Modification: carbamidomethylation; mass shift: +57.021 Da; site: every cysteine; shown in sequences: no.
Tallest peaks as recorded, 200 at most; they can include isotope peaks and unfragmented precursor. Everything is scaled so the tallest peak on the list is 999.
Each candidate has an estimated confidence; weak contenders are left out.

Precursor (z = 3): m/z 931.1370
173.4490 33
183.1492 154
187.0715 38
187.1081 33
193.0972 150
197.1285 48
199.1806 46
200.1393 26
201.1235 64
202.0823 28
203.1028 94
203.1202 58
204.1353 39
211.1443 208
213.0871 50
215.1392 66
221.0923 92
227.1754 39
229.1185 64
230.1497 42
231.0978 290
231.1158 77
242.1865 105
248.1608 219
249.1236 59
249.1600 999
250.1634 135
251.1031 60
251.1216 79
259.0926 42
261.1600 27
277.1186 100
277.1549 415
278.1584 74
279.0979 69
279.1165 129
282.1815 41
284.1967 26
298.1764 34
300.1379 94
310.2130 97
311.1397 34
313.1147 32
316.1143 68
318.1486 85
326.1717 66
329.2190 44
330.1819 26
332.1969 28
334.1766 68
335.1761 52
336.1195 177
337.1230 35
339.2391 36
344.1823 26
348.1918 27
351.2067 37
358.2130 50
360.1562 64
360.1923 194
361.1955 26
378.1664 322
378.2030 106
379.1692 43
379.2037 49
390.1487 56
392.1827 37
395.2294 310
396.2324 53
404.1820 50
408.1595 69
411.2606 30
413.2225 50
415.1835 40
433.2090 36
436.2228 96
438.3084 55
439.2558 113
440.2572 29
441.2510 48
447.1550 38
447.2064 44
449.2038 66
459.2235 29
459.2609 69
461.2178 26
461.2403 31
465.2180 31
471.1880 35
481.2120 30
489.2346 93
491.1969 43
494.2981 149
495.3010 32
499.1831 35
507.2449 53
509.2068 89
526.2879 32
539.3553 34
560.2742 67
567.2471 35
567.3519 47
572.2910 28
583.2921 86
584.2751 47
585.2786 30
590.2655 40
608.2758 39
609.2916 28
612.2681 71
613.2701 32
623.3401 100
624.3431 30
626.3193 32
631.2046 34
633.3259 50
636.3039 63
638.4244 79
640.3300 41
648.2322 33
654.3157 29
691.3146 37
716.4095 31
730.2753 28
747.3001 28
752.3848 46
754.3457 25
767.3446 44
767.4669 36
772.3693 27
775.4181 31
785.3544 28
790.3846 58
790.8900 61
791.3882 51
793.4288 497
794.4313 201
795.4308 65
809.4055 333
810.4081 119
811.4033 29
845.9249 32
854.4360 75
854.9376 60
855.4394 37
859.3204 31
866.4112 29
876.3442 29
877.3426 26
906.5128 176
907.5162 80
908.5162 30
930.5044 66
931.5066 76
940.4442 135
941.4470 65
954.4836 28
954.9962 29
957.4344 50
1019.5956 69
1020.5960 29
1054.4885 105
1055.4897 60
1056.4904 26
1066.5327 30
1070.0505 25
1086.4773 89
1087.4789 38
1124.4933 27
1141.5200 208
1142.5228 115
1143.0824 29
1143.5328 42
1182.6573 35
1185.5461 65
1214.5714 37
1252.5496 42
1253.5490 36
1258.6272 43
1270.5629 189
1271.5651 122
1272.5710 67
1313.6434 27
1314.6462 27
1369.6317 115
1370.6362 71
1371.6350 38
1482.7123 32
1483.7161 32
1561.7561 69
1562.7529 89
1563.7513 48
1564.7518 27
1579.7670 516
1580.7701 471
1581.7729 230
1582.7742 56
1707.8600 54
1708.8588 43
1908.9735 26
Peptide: YLTEFMVSLKPLVESNMGEEVFTK [99%]
Monoisotopic mass: 2790.3860 Da
Mass error: +1.1 ppm
Explained intensity: 69%
Cleavages seen: 19 of 23
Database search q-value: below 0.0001
Protein: DUF5105 domain-containing protein (HMPREF0397_0337, D5RAV2)
Assigned peaks: 183.1492 = int. PL-CO, 187.0715 = int. GE, 187.1081 = int. VS, 197.1285 = int. LT-H2O, 201.1235 = int. SL, 202.0823 = int. SN, 203.1028 = int. TE-CO, 203.1202 = int. MV-CO, 211.1443 = int. PL, 213.0871 = int. TE-H2O, 215.1392 = int. LT, 229.1185 = int. VE, 230.1497 = y2-H2O, 231.0978 = int. TE, 231.1158 = int. MV, 242.1865 = int. LK, 248.1608 = y2, 249.1236 = int. FT, 249.1600 = a2, 250.1634 = a2 iso1, 251.1216 = int. FM-CO, 259.0926 = int. EE, 277.1186 = int. EF, 277.1549 = b2, 278.1584 = b2 iso1, 279.1165 = int. FM, 300.1379 = int. MVS-H2O, 310.2130 = int. PLV, 316.1143 = int. GEE, 318.1486 = int. MVS, 326.1717 = int. LTE-H2O, 329.2190 = int. SLK, 330.1819 = int. VFT-H2O, 339.2391 = int. LKP, 344.1823 = int. LTE, 348.1918 = int. VFT, 360.1562 = int. TEF-H2O, 360.1923 = b3-H2O, 361.1955 = b3-H2O iso1, 378.1664 = int. TEF, 378.2030 = b3, 379.1692 = int. TEF iso1, 379.2037 = b3 iso1, 390.1487 = int. EFM-H2O, 395.2294 = y3, 396.2324 = y3 iso1, 408.1595 = int. EFM, 415.1835 = int. GEEV, 438.3084 = int. KPLV, 439.2558 = int. PLVE, 440.2572 = int. PLVE iso1, 447.1550 = int. MGEE, 465.2180 = int. FMVS, 489.2346 = b4-H2O, 494.2981 = y4, 495.3010 = y4 iso1, 507.2449 = b4, 509.2068 = int. TEFM, 526.2879 = int. PLVES, 623.3401 = y5, 624.3431 = y5 iso1, 626.3193 = a5, 636.3039 = b5-H2O, 640.3300 = int. PLVESN, 654.3157 = b5, 752.3848 = y6, 767.3446 = b6-H2O, 785.3544 = b6, 790.3846 = y14^2+, 790.8900 = y14^2+ iso1, 791.3882 = y14^2+ iso2, 809.4055 = y7, 810.4081 = y7 iso1, 845.9249 = y15-NH3^2+, 854.4360 = y15^2+, 854.9376 = y15^2+ iso1, 855.4394 = y15^2+ iso2, 866.4112 = b7-H2O, 940.4442 = y8, 941.4470 = y8 iso1, 1054.4885 = y9, 1055.4897 = y9 iso1, 1056.4904 = y9 iso2, 1066.5327 = b9-H2O, 1124.4933 = y10-NH3, 1141.5200 = y10, 1142.5228 = y10 iso1, 1143.0824 = y20^2+, 1143.5328 = y10 iso2, 1252.5496 = y11-H2O, 1253.5490 = y11-H2O iso1, 1270.5629 = y11, 1271.5651 = y11 iso1, 1272.5710 = y11 iso2, 1369.6317 = y12, 1370.6362 = y12 iso1, 1371.6350 = y12 iso2, 1482.7123 = y13, 1483.7161 = y13 iso1, 1561.7561 = y14-H2O, 1562.7529 = y14-NH3, 1563.7513 = y14-NH3 iso1, 1564.7518 = y14-NH3 iso2, 1579.7670 = y14, 1580.7701 = y14 iso1, 1581.7729 = y14 iso2, 1582.7742 = y14 iso3, 1707.8600 = y15, 1708.8588 = y15 iso1

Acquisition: The sample derives from Fusobacterium nucleatum subsp. nucleatum ATCC 23726. Sample details: strain: ATCC 23726; material: cells; genome: NZ_CP028109.1. Cleaved with trypsin. Acquisition details: instrument Orbitrap Fusion, fragmentation HCD.